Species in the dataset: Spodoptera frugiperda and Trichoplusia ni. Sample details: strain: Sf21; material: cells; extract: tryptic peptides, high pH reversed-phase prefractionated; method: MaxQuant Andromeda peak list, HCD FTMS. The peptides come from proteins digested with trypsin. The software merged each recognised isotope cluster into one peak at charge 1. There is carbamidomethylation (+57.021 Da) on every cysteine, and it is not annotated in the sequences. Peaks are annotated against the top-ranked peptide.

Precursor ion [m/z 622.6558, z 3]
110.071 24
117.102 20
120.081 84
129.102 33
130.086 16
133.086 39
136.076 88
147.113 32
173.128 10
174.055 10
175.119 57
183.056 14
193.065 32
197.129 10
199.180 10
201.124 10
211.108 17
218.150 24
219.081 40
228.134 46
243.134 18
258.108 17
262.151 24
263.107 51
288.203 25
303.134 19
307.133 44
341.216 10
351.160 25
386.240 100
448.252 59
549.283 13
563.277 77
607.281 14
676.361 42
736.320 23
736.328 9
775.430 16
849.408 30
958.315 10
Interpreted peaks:
* 175.119 = y1
* 211.108 = b2-NH3
* 228.134 = b2
* 262.151 = y2
* 341.216 = b3
* 448.252 = y4
* 563.277 = y5
* 676.361 = y6
* 736.320 = b6
* 775.430 = y7
* 849.408 = b7
First choice: VQIQNELLEVIDSVSR with an aluminium ion in place of three protons (+23.958 Da) (unlocalised)
Estimated probability: 90%
Observed mass: 1864.946 Da